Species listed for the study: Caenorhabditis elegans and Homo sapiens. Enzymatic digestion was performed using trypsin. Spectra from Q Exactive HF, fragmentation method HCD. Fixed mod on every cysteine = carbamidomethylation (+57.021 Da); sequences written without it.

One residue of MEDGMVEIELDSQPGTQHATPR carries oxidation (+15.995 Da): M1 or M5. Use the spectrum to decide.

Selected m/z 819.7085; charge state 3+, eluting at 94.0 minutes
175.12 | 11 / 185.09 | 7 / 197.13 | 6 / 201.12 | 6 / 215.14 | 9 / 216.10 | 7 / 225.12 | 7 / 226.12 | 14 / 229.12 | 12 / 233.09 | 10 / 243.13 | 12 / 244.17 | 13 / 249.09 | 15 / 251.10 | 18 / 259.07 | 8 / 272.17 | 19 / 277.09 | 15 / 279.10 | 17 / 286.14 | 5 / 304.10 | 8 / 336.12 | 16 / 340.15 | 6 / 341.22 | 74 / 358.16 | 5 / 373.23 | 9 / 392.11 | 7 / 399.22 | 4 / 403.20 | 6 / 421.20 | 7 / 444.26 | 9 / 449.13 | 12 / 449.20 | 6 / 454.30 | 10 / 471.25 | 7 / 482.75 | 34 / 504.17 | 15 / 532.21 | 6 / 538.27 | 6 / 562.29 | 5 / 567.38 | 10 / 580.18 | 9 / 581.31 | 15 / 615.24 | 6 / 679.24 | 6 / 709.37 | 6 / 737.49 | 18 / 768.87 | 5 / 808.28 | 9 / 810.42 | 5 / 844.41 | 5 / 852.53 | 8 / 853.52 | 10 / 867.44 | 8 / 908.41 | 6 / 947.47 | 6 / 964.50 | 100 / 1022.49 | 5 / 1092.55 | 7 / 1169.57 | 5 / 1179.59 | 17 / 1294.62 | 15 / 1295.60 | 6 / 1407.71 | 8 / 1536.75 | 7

The site is M1, and the peptide is written M[Oxidation]EDGMVEIELDSQPGTQHATPR. Modification at M1 explains b2 at 277.09, b3 at 392.11 and b4 at 449.13; modification at M5 does not.

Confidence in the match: 99%
Marked peaks:
m/z 175.12: y1 +R
m/z 272.17: y2 +P
m/z 444.26: y4 +AT
m/z 581.31: y5 +H
m/z 709.37: y6 +Q
m/z 810.42: y7 +T
m/z 867.44: y8 +G
m/z 964.50: y9 +P
m/z 482.75: y9^2
m/z 1092.55: y10 +Q
m/z 1179.59: y11 +S
m/z 1294.62: y12 +D
m/z 1407.71: y13 +L
m/z 1536.75: y14 +E
m/z 768.87: y14^2
m/z 277.09: b2 +M[Oxidation]E
m/z 392.11: b3 +D
m/z 449.13: b4 +G
m/z 580.18: b5 +M
m/z 679.24: b6 +V
m/z 808.28: b7 +E
m/z 947.47: y9-NH3
m/z 538.27: y10-NH3^2
m/z 259.07: b2-H2O
m/z 615.24: b6-CH4SO
m/z 249.09: a2
m/z 201.12: internal VE-CO
m/z 215.14: internal EI-CO
m/z 216.10: internal SQ
m/z 225.12: internal EI-H2O
m/z 226.12: internal QP
m/z 229.12: internal VE
m/z 243.13: internal EI
m/z 304.10: internal DGM
m/z 340.15: internal ELD-H2O
m/z 358.16: internal ELD
m/z 471.25: internal VEIE